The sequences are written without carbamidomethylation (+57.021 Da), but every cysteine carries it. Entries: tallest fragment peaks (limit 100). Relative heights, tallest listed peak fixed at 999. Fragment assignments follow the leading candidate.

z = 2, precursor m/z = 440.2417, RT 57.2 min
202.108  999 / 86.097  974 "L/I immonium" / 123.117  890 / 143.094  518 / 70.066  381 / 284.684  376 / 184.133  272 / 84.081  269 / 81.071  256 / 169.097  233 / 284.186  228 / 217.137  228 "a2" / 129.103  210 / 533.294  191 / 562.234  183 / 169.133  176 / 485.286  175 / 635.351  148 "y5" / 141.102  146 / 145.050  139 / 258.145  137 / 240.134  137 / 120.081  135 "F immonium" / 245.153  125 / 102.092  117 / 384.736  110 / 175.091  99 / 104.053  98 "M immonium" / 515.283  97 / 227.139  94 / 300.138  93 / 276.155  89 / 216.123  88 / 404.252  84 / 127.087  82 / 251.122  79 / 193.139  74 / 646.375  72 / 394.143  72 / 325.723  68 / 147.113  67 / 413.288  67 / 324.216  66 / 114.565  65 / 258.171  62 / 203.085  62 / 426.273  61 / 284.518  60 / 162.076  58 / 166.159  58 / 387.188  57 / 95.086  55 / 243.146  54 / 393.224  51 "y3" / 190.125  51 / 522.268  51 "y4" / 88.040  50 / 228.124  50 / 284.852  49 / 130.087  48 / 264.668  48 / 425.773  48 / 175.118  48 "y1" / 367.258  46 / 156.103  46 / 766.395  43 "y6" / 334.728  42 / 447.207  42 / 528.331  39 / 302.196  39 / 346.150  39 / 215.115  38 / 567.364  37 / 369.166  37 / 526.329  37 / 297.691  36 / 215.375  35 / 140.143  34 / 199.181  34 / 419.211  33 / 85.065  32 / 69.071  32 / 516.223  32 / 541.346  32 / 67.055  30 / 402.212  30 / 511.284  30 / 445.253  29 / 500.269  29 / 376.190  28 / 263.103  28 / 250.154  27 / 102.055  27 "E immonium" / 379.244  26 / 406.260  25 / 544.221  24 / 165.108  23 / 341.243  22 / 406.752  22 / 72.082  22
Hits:
1) IMLEFAR (confidence 95%)
Molecular formula: C40H66N10O10S
Precursor error: +0.5 ppm
Share of listed intensity explained: 16%
Backbone bonds with an ion: 5 of 6
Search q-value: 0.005
Source protein: Uncharacterized protein (Esi_0007_0176, D8LRU0)
Protein positions: 128-134
Measured neutral mass: 878.469 Da
Stretches of unproven order: F5-A6

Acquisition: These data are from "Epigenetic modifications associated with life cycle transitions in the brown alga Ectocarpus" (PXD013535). This sample is of Ectocarpus siliculosus origin. Sample conditions: strain: Ec32; material: histones from isolated nuclei; extract: acid-extracted histones, SDS-PAGE gel band, protease digest. Digestion enzyme: trypsin. Instrument and fragmentation method: Q Exactive HF-X, HCD.